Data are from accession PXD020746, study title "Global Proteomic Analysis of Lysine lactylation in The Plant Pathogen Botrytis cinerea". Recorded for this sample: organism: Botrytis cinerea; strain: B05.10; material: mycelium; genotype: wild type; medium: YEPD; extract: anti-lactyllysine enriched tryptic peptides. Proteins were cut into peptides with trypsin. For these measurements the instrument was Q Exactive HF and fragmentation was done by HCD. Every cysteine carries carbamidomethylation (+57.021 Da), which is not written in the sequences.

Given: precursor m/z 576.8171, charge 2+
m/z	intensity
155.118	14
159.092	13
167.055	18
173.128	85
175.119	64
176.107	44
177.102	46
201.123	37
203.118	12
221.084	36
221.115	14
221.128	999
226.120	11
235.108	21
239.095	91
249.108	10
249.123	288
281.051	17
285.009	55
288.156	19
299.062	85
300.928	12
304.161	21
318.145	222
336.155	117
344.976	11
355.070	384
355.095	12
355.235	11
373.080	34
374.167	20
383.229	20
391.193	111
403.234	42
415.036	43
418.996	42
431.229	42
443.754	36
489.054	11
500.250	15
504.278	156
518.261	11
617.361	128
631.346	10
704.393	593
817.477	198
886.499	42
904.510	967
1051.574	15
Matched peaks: y1 +R 175.119; y2 +E 304.161; y3 +S 391.193; y4 +L 504.278; y5 +L 617.361; y6 +S 704.393; y7 +I 817.477; y8 +S 904.510; y9 +F 1051.574; b2 +TF 249.123; b3 +S 336.155; y3-NH3 374.167; y8-H2O 886.499; y8-H2O^2 443.754; b3-H2O 318.145; b4-H2O 431.229; b5-H2O 518.261; b6-H2O 631.346; a2 221.128; int. SI-CO 173.128; int. SI 201.123; int. FS 235.108; int. SIS 288.156
Ranking:
  TFSISLLSER, 99%
Monoisotopic mass: 1151.6186 Da
Explained intensity: 79%
Neutral mass: 1151.620 Da
Order not fixed by the main ion series: none